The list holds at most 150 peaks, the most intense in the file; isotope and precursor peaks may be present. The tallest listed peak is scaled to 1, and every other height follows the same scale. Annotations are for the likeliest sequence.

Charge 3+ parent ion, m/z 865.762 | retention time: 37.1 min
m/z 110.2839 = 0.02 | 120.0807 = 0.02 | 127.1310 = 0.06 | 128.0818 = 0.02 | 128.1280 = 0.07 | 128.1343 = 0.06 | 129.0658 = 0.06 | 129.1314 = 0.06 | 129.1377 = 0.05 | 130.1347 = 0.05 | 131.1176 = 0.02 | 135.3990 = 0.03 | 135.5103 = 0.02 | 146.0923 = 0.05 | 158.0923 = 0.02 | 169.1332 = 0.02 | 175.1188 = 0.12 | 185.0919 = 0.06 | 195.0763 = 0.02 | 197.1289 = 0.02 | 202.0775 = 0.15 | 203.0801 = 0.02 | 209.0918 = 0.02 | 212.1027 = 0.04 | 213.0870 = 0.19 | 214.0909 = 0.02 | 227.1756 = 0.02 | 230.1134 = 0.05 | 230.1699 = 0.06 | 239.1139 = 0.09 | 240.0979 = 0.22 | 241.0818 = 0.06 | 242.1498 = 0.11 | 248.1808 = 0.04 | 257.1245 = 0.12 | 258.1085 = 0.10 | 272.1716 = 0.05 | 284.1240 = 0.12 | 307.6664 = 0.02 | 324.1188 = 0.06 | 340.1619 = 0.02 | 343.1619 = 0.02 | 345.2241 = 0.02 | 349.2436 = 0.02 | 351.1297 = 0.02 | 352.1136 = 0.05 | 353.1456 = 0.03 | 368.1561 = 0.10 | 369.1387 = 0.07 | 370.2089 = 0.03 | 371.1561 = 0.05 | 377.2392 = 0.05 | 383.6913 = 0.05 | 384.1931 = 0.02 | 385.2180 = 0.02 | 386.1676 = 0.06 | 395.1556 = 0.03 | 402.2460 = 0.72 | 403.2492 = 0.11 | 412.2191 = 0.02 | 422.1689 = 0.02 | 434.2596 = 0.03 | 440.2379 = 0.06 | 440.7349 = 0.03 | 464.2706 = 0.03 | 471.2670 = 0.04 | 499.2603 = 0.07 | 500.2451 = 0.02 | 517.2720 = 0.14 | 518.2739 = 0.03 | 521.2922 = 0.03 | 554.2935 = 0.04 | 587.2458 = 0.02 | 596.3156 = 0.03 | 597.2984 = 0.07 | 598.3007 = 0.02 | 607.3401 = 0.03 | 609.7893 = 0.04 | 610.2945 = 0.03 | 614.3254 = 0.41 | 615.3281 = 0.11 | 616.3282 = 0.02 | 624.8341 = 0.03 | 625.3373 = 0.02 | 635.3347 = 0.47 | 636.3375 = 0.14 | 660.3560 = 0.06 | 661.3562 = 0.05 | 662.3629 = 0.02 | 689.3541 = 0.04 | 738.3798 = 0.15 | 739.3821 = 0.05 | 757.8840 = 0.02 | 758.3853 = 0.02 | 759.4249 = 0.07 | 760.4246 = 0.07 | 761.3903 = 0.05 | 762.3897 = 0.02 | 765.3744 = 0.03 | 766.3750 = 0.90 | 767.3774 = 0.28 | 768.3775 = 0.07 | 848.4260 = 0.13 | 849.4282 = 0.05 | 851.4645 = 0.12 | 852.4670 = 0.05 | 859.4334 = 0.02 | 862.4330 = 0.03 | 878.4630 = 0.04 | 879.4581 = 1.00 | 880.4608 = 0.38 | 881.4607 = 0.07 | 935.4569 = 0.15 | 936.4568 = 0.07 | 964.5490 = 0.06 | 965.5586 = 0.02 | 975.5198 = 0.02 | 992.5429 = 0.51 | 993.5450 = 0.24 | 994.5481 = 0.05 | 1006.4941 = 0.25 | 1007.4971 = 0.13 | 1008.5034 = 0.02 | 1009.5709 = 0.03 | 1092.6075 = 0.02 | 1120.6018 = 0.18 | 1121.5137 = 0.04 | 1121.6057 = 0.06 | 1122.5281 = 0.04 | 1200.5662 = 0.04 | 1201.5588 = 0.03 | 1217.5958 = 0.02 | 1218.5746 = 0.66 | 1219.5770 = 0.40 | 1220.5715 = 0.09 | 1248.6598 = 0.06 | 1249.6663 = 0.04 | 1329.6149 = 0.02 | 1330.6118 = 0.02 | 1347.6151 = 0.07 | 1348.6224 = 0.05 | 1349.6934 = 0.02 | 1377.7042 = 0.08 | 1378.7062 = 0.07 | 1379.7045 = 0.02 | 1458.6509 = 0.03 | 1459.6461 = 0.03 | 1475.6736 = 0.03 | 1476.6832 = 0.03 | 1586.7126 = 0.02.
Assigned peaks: 120.08 -> imm(F), 127.13 -> tag reporter, 128.13 -> tag reporter, 128.13 -> tag reporter, 129.13 -> tag reporter, 129.14 -> tag reporter, 130.13 -> tag reporter, 158.09 -> y1-NH3, 175.12 -> y1, 185.09 -> internal-PD-CO, 213.09 -> internal-PD, 214.09 -> internal-PD isotope, 227.18 -> internal-LI, 230.11 -> internal-QE-CO, 230.17 -> tag ion, 240.10 -> internal-QE-H2O, 242.15 -> internal-IQ, 257.12 -> internal-QQ, 258.11 -> internal-QE, 284.12 -> internal-PDA, 307.67 -> y6^2, 343.16 -> internal-N(+0.98)GGI, 345.22 -> y3, 349.24 -> a1, 368.16 -> internal-QQE-H2O, 370.21 -> internal-IQQ, 371.16 -> internal-PDAS, 377.24 -> b1, 385.22 -> y4-NH3, 386.17 -> internal-QQE, 402.25 -> y4, 403.25 -> y4 isotope, 464.27 -> b2, 500.25 -> y5-NH3, 517.27 -> y5, 518.27 -> y5 isotope, 521.29 -> b3, 597.30 -> y6-NH3, 598.30 -> y6-NH3 isotope, 607.34 -> a4, 609.79 -> y12^2, 610.29 -> y12^2 isotope, 614.33 -> y6, 615.33 -> y6 isotope, 616.33 -> y6 2nd isotope, 635.33 -> b4, 636.34 -> b4 isotope, 738.38 -> a5, 739.38 -> a5 isotope, 761.39 -> y7, 762.39 -> y7 isotope, 766.38 -> b5, 767.38 -> b5 isotope, 768.38 -> b5 2nd isotope, 848.43 -> y8, 849.43 -> y8 isotope, 851.46 -> a6, 852.47 -> a6 isotope, 862.43 -> b6-NH3, 879.46 -> b6, 880.46 -> b6 isotope, 881.46 -> b6 2nd isotope, 935.46 -> y9, 936.46 -> y9 isotope, 964.55 -> a7, 965.56 -> a7 isotope, 975.52 -> b7-NH3, 992.54 -> b7, 993.55 -> b7 isotope, 994.55 -> b7 2nd isotope, 1006.49 -> y10, 1007.50 -> y10 isotope, 1008.50 -> y10 2nd isotope, 1092.61 -> a8, 1120.60 -> b8, 1121.51 -> y11, 1121.61 -> b8 isotope, 1200.57 -> y12-H2O, 1218.57 -> y12, 1219.58 -> y12 isotope, 1220.57 -> y12 2nd isotope, 1248.66 -> b9, 1249.67 -> b9 isotope, 1329.61 -> y13-H2O, 1330.61 -> y13-H2O isotope, 1347.62 -> y13, 1348.62 -> y13 isotope, 1377.70 -> b10, 1378.71 -> b10 isotope, 1379.70 -> b10 2nd isotope, 1458.65 -> y14-NH3, 1459.65 -> y14-NH3 isotope, 1475.67 -> y14, 1476.68 -> y14 isotope, 1586.71 -> y15-NH3
Leading candidate: (+229.16)-FSGNMLIQQEPDASSFPN(+0.98)GGIR [confident]
Modified residues: a TMT 6/10/11-plex tag on the N-terminus and deamidation on N18
Intensity explained: 84%
Cleavages seen: 20 of 21
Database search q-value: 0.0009
Neutral mass: 2594.264 Da
Residues the ladder does not order: G20-I21

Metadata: Sample: Chryseobacterium sp. P567. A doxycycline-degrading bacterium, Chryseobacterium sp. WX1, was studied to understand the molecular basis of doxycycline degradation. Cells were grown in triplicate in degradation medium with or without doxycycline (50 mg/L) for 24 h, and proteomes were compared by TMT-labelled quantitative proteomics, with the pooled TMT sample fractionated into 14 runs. Experimental condition: strain: WX1; material: cells; time: 24 h; medium: doxycycline degradation medium. Protease used: trypsin. The spectra come from Orbitrap Exploris 480, and fragmentation was by HCD.